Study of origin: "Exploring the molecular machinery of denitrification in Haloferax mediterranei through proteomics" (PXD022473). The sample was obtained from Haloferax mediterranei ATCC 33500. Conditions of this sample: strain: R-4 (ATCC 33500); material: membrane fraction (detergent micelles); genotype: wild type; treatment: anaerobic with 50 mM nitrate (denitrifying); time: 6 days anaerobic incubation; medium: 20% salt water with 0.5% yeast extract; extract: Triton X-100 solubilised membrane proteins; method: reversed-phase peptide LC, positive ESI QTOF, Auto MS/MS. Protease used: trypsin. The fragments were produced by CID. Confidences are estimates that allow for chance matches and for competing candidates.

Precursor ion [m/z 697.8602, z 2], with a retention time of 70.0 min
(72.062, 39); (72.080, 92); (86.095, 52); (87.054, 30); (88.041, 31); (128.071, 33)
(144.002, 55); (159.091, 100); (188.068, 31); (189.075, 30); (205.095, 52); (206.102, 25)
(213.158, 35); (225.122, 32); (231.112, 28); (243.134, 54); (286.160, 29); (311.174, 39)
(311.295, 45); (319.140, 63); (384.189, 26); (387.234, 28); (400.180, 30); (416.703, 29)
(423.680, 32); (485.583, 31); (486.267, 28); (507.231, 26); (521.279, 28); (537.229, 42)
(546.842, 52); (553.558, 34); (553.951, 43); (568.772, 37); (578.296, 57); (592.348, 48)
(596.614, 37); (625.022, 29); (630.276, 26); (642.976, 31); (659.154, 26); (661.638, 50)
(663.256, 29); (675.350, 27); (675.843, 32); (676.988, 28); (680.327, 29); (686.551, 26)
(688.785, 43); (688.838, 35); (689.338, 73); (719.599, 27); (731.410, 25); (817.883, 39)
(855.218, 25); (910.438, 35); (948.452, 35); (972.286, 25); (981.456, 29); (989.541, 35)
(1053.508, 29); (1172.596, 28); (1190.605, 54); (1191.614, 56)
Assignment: ELVPHALQTSNW
Match confidence: toss-up, 55%
Peak labels: 72.080 -> imm V, 86.095 -> imm L/I, 87.054 -> imm N, 159.091 -> imm W, 205.095 -> y1, 225.122 -> b2-18, 243.134 -> b2, 319.140 -> y2, 486.267 -> b9-18(2+), 689.338 -> prec-17(2+), 989.541 -> b9, 1053.508 -> y9, 1172.596 -> b11-18, 1190.605 -> b11, 1191.614 -> b11 isotope